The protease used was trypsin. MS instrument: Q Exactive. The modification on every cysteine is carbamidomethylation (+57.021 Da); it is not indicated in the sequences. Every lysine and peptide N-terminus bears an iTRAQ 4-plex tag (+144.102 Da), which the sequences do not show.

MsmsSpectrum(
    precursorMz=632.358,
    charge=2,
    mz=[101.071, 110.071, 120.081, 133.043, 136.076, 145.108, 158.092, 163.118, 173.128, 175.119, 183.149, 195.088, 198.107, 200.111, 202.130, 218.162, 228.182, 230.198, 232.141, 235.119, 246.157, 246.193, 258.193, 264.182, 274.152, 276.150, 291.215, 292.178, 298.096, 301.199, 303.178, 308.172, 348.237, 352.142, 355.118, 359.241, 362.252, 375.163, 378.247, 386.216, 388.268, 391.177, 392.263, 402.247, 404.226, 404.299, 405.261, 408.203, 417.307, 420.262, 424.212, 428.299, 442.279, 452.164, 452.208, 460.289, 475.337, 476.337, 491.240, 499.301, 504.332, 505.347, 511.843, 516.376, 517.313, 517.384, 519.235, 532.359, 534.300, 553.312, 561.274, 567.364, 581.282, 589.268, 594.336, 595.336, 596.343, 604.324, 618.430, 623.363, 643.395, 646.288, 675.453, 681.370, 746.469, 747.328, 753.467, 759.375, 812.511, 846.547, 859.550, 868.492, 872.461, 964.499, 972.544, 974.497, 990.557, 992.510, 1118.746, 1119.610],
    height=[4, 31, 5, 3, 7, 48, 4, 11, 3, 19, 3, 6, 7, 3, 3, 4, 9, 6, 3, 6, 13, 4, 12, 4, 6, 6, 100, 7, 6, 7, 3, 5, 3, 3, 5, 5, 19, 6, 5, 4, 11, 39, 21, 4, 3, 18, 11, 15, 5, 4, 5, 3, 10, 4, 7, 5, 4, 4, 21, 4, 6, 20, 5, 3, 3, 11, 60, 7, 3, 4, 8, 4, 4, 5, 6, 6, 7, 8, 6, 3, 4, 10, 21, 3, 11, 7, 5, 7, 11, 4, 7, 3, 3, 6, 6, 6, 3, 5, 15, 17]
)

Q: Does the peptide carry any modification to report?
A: No, there is none to report.

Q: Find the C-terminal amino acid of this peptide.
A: Lysine, i.e. K.

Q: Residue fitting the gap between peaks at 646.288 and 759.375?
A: The spacing of 113.087 matches leucine or isoleucine (L/I), whose residue mass is 113.084.

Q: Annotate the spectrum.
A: 291.215: y1 +K, 392.263: y2 +T, 505.347: y3 +L, 618.430: y4 +I, 675.453: y5 +G, 812.511: y6 +H, 972.544: y7 +C, 292.178: b1 +F, 452.208: b2 +C, 589.268: b3 +H, 646.288: b4 +G, 759.375: b5 +I, 872.461: b6 +L, 264.182: a1, 424.212: a2, 561.274: a3, 308.172: internal HGI, 355.118: internal CHG, 110.071: immonium H, 120.081: immonium F, 133.043: immonium C(cam), 145.108: cleaved tag

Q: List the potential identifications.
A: FCHGILTK
Probability correct: 0.99